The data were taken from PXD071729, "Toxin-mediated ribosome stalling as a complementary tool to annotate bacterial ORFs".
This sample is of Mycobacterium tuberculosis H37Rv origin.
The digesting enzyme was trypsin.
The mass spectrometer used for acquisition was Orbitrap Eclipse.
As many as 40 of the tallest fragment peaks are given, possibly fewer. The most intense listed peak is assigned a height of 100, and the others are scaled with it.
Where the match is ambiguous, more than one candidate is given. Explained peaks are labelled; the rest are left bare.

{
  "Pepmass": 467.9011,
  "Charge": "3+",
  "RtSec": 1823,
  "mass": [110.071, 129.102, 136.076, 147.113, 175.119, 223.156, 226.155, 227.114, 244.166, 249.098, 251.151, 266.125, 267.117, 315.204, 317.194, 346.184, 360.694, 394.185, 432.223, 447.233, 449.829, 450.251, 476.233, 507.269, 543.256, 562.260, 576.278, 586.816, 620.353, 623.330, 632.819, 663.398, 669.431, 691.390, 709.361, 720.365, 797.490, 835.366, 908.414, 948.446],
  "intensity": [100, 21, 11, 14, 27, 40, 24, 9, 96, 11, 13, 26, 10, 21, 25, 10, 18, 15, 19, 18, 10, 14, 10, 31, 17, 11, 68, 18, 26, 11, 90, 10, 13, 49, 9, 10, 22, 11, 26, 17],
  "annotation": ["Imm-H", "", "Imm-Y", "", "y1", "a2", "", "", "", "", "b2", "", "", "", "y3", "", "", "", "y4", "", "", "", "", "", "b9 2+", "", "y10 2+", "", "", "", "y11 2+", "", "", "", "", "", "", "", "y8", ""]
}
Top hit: HISRPTYDDAAR (almost certain)
Elemental formula: C59H92N20O20
Theoretical neutral mass: 1400.6797 Da
Matched intensity: 44%
Bonds covered: 6 of 11
From protein: 2-oxoglutarate oxidoreductase subunit KorB (korB, O53181)
Position in protein: 332-343
Organism: Mycobacterium tuberculosis
Residues whose order the peaks leave open: S3-R4, P5-D8
Further peaks fit a co-eluting peptide: HQQILAPK, charge 2, m/z 467.78; its peaks: y1 at 147.11, y2 at 244.17, b2 at 266.13, y3 at 315.20, b3 at 394.19, b4 at 507.27, b5 at 620.35, y6 at 669.43, b6 at 691.39, y7 at 797.49